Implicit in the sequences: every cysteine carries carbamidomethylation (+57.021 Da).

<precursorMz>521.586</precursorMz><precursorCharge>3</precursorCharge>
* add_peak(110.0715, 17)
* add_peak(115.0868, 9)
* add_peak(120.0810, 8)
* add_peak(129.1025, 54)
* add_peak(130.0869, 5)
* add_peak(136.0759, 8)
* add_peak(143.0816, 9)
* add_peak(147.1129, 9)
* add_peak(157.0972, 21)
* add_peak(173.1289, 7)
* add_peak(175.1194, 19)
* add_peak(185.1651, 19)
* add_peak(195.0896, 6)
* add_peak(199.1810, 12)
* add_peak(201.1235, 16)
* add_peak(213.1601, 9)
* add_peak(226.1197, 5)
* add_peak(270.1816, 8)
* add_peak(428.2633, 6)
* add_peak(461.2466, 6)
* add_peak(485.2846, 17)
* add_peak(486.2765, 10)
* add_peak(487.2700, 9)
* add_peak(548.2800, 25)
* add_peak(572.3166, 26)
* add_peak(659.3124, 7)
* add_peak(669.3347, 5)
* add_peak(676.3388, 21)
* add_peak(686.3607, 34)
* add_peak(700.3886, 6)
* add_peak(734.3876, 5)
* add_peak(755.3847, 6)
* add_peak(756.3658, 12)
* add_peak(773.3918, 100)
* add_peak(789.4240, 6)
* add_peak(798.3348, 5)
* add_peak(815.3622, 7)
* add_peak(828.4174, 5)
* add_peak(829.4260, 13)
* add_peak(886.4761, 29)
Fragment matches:
* 175.1194 = y1 +R
* 461.2466 = y4 +SAQ
* 548.2800 = y5 +S
* 676.3388 = y6 +Q
* 789.4240 = y7 +I
* 143.0816 = b2 +AA
* 659.3124 = y6-NH3
* 115.0868 = a2
Interpretation: AAEESASQIQSSAQR
P(correct): 0.90
Other contenders: none
Molecular formula: C61H103N21O27
Monoisotopic mass: 1561.7332 Da
Bonds covered: 6 of 14
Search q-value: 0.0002
Source protein: Laminin subunit beta-3 (LAMB3, Q13751)
Organism: Homo sapiens
Residues whose order the peaks leave open: E3-Q8, S12-Q14

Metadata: Material from Homo sapiens was analysed. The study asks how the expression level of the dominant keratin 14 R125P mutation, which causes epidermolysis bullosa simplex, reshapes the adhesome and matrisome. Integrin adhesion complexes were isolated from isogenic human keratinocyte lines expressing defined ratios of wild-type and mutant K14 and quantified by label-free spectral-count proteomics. Recorded for this sample: material: integrin adhesion complexes from keratinocytes; time: 72 h culture; extract: DTBP-crosslinked integrin adhesion complex isolation, in-gel trypsin digestion. Digestion: trypsin. MS used: Q Exactive HF.